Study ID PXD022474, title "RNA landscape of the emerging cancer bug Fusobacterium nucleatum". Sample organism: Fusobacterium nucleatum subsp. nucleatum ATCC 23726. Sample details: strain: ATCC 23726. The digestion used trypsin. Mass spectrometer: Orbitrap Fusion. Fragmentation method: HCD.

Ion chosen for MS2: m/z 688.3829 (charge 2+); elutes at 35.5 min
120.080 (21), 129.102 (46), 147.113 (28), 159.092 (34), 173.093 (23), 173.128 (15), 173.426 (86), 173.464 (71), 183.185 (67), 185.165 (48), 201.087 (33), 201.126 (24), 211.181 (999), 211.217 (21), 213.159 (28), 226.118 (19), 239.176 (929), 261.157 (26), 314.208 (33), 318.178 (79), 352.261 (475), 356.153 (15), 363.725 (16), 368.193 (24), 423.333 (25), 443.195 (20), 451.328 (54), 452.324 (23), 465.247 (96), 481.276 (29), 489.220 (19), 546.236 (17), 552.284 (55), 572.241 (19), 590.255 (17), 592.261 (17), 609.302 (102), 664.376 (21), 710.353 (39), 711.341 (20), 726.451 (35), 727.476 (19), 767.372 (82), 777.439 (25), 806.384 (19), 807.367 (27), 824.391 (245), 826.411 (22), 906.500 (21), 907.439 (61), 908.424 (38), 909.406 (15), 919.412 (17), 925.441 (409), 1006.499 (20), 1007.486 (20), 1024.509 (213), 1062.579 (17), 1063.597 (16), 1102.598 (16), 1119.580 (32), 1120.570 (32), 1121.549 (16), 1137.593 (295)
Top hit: (+26)-VILVTGGTGSFGNK 80%
Precursor neutral mass: 1374.751 Da
Marked peaks: 147.113 = y(1); 261.157 = y(2); 318.178 = y(3); 465.247 = y(4); 552.284 = y(5); 609.302 = y(6); 710.353 = y(7); 767.372 = y(8); 824.391 = y(9); 925.441 = y(10); 1024.509 = y(11); 1137.593 = y(12); 239.176 = b(2); 352.261 = b(3); 451.328 = b(4); 129.102 = y(1)-H2O; 806.384 = y(9)-H2O; 807.367 = y(9)-NH3; 1006.499 = y(11)-H2O; 1007.486 = y(11)-NH3; 1119.580 = y(12)-H2O; 1120.570 = y(12)-NH3; 211.181 = a(2); 423.333 = a(4); 173.128 = int. VT-CO; 185.165 = int. LV-CO; 201.126 = int. VT; 213.159 = int. LV; 314.208 = int. LVT; 120.080 = immonium F